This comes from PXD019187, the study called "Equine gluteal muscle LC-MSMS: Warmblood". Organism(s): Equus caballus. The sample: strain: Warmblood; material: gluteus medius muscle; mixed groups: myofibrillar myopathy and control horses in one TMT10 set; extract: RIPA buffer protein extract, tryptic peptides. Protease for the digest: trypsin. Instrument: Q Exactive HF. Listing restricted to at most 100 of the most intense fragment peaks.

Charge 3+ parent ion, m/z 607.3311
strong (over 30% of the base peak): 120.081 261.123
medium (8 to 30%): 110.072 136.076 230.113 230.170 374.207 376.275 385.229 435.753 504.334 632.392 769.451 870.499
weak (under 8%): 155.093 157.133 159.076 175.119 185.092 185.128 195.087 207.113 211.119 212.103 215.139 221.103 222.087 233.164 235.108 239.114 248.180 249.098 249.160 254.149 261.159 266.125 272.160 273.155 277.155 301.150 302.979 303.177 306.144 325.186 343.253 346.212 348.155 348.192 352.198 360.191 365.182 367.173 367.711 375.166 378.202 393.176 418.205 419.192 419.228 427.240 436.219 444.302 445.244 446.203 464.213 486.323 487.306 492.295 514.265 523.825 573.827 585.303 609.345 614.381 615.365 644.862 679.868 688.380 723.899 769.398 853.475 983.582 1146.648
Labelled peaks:
imm H 110.072
imm F 120.081
imm Y 136.076
LA-CO internal 157.133
AS internal 159.076
LA internal 185.128
AY-CO internal 207.113
TH-CO internal 211.119
ASA-H2O internal 212.103
LT internal 215.139
TH-H2O internal 221.103
ASA internal 230.113
cleaved tag 230.170
FL-CO internal 233.164
AY internal 235.108
TH internal 239.114
YL-CO internal 249.160
LAS-H2O internal 254.149
b2+ 261.123
FL internal 261.159
HQ internal 266.125
LAS internal 272.160
YL internal 277.155
ASAA internal 301.150
AAY internal 306.144
a3+ 346.212
AYL internal 348.192
LTH internal 352.198
YLT-H2O internal 360.191
THQ internal 367.173
b3+ 374.207
y1+ 376.275
YLT internal 378.202
y4++ 385.229
SAAY internal 393.176
FLAS internal 419.228
y5++ 435.753
b4+ 445.244
y2-H2O+ 486.323
y2-NH3+ 487.306
y6++ 492.295
y2+ 504.334
b5-H2O+ 514.265
y7++ 573.827
b6-H2O+ 585.303
y8++ 609.345
y3-H2O+ 614.381
y3-NH3+ 615.365
y3+ 632.392
y9++ 644.862
y10-NH3++ 679.868
y10++ 688.380
y11++ 723.899
y4+ 769.451
y5-NH3+ 853.475
y5+ 870.499
y6+ 983.582
y7+ 1146.648
Peptide candidates: {"[+42.0106]-AFLASAAYLTHQQK[+229.1629]": 0.99}
Mods: acetylation on the N-terminus and a TMT 6/10/11-plex tag on K14; Calculated monoisotopic mass: 1818.9831 Da; Intensity explained: 93%; Bonds covered: 12 of 13; Order taken from the database: A1-F2